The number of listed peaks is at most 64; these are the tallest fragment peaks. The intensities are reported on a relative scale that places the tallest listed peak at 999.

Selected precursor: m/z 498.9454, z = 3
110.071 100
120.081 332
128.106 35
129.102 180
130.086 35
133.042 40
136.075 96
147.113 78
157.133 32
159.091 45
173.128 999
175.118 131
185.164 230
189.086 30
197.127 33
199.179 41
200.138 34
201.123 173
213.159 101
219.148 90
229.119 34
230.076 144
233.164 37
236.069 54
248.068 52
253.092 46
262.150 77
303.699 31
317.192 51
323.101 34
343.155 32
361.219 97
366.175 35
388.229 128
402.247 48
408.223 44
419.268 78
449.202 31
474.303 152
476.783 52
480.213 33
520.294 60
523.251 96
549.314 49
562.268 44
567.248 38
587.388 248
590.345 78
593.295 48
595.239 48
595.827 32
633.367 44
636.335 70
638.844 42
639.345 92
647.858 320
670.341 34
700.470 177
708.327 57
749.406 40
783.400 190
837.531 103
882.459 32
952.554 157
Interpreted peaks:
- y1+, 175.12
- y2+, 262.15
- y3+, 361.22
- y4+, 474.30
- y5+, 587.39
- y6+, 700.47
- y7+, 837.53
- y7++, 419.27
- y8+, 952.55
- y8++, 476.78
- y10++, 590.35
- y11++, 647.86
- b2+, 201.12
- y11-NH3++, 639.35
- a2+, 173.13
- internal-LV-CO, 185.16
- internal-LV, 213.16
- internal-LD, 229.12
- internal-DN, 230.08
- internal-DH, 253.09
- internal-IDH, 366.18
- immonium H, 110.07
Best hit: SLDNIDHLLLVSR 99%
Modifications: none; Precursor error: -3.9 ppm; Matched intensity: 58%; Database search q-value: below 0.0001; From protein: CUB domain-containing protein (A0A7M7IQ38); Position in protein: 662-674; Measured neutral mass: 1493.814 Da

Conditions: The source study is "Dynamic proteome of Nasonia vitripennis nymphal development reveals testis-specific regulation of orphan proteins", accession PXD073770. This one is from Nasonia vitripennis. Proteolysis: trypsin. Note that the instrument was Q Exactive HF.